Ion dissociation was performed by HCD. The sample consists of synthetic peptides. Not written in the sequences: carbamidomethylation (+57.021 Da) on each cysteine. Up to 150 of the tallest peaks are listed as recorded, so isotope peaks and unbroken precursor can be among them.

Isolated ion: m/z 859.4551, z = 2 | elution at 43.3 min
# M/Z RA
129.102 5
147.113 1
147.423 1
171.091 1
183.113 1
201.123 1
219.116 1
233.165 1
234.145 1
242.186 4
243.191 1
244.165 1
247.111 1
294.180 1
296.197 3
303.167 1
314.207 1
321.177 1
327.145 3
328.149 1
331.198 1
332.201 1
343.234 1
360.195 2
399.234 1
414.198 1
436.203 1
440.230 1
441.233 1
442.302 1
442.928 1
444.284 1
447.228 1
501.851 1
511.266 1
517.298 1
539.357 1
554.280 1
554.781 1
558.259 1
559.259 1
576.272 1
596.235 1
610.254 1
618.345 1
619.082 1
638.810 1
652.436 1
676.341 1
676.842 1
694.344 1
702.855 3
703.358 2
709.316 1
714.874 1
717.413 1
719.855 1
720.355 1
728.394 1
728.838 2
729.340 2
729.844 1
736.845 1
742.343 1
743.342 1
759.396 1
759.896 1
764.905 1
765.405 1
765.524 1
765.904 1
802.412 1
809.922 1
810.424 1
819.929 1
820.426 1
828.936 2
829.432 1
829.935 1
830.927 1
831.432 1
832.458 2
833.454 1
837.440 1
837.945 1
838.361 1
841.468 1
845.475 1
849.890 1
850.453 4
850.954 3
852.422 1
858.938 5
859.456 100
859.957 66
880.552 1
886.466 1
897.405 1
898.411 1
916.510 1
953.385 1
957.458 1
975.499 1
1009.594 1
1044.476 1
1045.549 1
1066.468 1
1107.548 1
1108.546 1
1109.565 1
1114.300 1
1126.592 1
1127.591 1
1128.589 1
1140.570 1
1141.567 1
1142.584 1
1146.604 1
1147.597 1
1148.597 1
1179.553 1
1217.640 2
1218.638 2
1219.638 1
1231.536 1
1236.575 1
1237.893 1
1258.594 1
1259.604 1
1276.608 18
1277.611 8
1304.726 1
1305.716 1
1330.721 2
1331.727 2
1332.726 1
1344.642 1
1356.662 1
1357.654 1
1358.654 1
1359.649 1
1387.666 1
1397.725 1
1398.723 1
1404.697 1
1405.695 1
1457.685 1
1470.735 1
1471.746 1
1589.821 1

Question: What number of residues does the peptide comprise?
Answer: The peptide is 15 residues long.

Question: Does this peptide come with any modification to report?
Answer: No modifications to list.

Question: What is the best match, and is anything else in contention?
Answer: {"VTLKPILDEICDSSK": "very high, 99%"}

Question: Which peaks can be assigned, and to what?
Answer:
| m/z | ion |
|---|---|
| 129.10 | y1-H2O |
| 147.11 | y1 |
| 183.11 | b2-H2O |
| 201.12 | b2 |
| 234.15 | y2 |
| 242.19 | internal LK |
| 243.19 | internal LK 13C |
| 296.20 | b3-H2O |
| 303.17 | y3-H2O |
| 314.21 | b3 |
| 321.18 | y3 |
| 343.23 | internal TLK |
| 436.20 | y4 |
| 442.30 | b4 |
| 539.36 | b5 |
| 596.24 | y5 |
| 638.81 | y11^2 |
| 652.44 | b6 |
| 694.34 | y12-NH3^2 |
| 702.86 | y12^2 |
| 703.36 | y12^2 13C |
| 709.32 | y6 |
| 759.40 | y13^2 |
| 759.90 | y13^2 13C |
| 765.52 | b7 |
| 809.92 | y14^2 |
| 810.42 | y14^2 13C |
| 838.36 | y7 |
| 850.45 | precursor-H2O^2 |
| 850.95 | precursor-H2O^2 13C |
| 859.46 | precursor^2 |
| 859.96 | precursor^2 13C |
| 880.55 | b8 |
| 953.39 | y8 |
| 1009.59 | b9 |
| 1066.47 | y9 |
| 1179.55 | y10 |
| 1258.59 | y11-H2O |
| 1259.60 | y11-H2O 13C |
| 1276.61 | y11 |
| 1277.61 | y11 13C |
| 1387.67 | y12-NH3 |
| 1397.73 | b12 |
| 1398.72 | b12 13C |
| 1404.70 | y12 |
| 1405.70 | y12 13C |

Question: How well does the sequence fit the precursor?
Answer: The error is -0.7 ppm relative to the theoretical m/z of 859.4557.

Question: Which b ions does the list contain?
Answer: b2, b3, b4, b5, b6, b7, b8, b9 and b12.

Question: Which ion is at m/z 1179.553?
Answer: The peak at m/z 1179.553 is the ion y10, which here means the last 10 residues (ILDEICDSSK), charge 1+.